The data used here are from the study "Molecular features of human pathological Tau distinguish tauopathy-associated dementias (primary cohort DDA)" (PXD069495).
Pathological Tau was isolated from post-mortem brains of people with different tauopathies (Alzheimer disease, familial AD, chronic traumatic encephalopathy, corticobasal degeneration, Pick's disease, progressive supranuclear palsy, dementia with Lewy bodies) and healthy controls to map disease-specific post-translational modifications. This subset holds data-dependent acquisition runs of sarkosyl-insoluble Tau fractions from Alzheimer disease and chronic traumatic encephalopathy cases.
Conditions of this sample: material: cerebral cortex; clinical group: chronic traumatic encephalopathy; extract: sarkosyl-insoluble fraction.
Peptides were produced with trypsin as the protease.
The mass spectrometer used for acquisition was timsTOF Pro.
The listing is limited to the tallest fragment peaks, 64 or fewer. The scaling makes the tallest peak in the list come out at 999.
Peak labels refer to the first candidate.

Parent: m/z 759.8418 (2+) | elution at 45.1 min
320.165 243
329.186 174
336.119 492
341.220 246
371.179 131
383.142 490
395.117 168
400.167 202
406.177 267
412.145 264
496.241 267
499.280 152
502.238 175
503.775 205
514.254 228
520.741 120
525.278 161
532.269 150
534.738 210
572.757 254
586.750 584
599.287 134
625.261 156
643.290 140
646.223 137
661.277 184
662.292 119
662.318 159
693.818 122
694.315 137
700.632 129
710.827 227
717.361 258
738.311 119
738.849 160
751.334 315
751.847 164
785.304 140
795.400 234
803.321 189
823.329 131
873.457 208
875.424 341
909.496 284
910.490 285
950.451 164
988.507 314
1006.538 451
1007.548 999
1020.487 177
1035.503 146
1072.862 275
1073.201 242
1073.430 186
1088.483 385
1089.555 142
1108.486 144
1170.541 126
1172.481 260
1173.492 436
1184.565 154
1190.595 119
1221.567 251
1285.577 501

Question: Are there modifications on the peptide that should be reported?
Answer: Yes. The peptide carries the following: oxidation on M5 and propionamide on C8.

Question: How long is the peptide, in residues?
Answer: Length: 12 residues.

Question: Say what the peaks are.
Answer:
717.361	y6
873.457	y7 +R
1020.487	y8 +M(+15.99)
336.119	b3 +DGY
646.223	b5 +YM(+15.99)
1073.430	b8 +RPC(+71.04)
1172.481	b9 +V
586.750	b9(2+)
1285.577	b10 +L
643.290	b10(2+)
693.818	b11(2+) +T
329.186	y3-H2O
502.238	y8-NH3(2+)
785.304	b6-NH3
1108.486	b9-CH4SO
1221.567	b10-CH4SO
751.334	p-NH3(2+)
694.315	b11(2+) isotope

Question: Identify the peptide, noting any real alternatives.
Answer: DGYYM(+15.99)RPC(+71.04)VLTN - 0.99

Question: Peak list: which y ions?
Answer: y6, y7 and y8.

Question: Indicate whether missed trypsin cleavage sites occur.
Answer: No, none.

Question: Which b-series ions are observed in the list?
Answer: b3, b5, b8, b9, b10 and b11.

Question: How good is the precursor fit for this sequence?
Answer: Theoretical m/z 759.8394; mass error +3.1 ppm.